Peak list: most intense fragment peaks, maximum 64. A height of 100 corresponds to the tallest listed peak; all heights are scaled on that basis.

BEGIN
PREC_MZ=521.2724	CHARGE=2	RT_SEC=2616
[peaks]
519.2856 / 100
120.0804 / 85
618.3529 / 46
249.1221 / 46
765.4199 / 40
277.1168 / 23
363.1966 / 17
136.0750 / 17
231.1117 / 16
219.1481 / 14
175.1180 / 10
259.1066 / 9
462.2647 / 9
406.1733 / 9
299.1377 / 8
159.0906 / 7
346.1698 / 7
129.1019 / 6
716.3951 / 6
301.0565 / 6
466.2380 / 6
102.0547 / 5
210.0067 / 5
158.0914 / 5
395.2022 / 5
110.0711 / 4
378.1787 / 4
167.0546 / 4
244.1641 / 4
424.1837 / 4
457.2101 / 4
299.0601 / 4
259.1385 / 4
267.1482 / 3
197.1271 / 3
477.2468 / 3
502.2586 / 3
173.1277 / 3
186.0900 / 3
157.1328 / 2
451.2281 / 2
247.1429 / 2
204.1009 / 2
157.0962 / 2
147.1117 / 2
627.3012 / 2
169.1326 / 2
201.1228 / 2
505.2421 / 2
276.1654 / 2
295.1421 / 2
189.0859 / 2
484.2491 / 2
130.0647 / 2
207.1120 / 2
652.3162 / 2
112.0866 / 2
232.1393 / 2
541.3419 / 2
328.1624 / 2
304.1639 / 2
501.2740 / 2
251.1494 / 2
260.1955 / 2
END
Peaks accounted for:
102.0547  a1
112.0866  imm. R-NH3
120.0804  imm. F
129.1019  VG-CO internal
157.0962  VG internal
158.0914  y1-NH3
175.1180  y1
189.0859  ST internal
219.1481  FV-CO internal
247.1429  FV internal
249.1221  a2
259.1066  b2-H2O
259.1385  y2-NH3
267.1482  FF-CO internal
276.1654  y2
277.1168  b2
295.1421  FF internal
304.1639  FVG internal
346.1698  y3-NH3
363.1966  y3
406.1733  b3-H2O
424.1837  b3
451.2281  FFVG internal
462.2647  y4
501.2740  y5-H2O
502.2586  y5-NH3
505.2421  b4-H2O
519.2856  y5
618.3529  y6
765.4199  y7
Candidates, best first:
1. EFFVGVSTR	99%
Mods: none
Molecular formula: C48H72N12O14
Calculated monoisotopic mass: 1040.5291 Da
Protein match: N(G),N(G)-dimethylarginine dimethylaminohydrolase 1-like (LOC116297031, A0A6P8I8P1)
Residues: 130-138
Observed mass: 1040.530 Da
Residues whose order the peaks leave open: E1-F2

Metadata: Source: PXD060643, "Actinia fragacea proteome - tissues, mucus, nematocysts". Species of origin: Actinia fragacea. Conditions of this sample: extract: SDT buffer protein extract, trypsin digest. The protease used was trypsin. Spectra from Q Exactive HF.